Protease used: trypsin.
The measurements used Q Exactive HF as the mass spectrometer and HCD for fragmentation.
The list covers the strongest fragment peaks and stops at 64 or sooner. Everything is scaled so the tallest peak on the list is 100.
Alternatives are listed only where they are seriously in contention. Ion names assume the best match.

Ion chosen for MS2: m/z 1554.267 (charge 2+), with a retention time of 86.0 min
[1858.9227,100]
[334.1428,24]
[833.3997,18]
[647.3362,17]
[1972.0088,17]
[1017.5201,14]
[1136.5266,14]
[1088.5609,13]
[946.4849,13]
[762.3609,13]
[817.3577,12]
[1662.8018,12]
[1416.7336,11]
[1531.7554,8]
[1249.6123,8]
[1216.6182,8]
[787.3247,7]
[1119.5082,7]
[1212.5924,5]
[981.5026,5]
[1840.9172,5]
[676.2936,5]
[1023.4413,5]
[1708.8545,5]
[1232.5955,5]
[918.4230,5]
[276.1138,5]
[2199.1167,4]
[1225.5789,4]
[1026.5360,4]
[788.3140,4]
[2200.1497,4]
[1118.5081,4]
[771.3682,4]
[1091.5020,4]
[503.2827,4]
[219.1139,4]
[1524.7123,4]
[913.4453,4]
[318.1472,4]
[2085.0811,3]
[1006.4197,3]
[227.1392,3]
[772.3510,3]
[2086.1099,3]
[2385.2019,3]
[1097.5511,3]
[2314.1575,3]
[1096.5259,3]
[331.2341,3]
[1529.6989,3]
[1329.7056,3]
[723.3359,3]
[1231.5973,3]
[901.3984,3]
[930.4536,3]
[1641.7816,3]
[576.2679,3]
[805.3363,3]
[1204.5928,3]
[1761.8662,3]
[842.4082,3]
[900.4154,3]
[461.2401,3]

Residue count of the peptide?
Residue count: 30.

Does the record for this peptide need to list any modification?
Yes, it is modified: deamidation on N5.

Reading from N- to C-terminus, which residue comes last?
The residue is lysine (K).

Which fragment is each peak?
1858.9227 is y19 | 334.1428 is int. N(+0.98)FA | 833.3997 is y9 | 647.3362 is y7 | 1972.0088 is y20 | 1017.5201 is y11 | 1136.5266 is b10 | 1088.5609 is y12 | 946.4849 is y10 | 762.3609 is y8 | 1662.8018 is y17 | 1416.7336 is y15 | 1531.7554 is y16 | 1249.6123 is b11 | 1216.6182 is y13 | 1119.5082 is b10-NH3 | 1840.9172 is y19-H2O | 1023.4413 is b9 | 1232.5955 is b11-NH3 | 2199.1167 is y22 | 1118.5081 is b10-H2O | 503.2827 is y5 | 219.1139 is b2 | 2085.0811 is y21 | 1006.4197 is b9-NH3 | 2385.2019 is y24 | 2314.1575 is y23 | 331.2341 is y3 | 1329.7056 is y14 | 723.3359 is b6 | 1231.5973 is b11-H2O | 576.2679 is b5 | 1761.8662 is y18 | 461.2401 is b4

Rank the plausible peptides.
FAIEN(+0.98)FADNLLPVMDSLQAALADGSGDIAK, almost certain

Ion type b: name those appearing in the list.
b2, b4, b5, b6, b9, b10 and b11.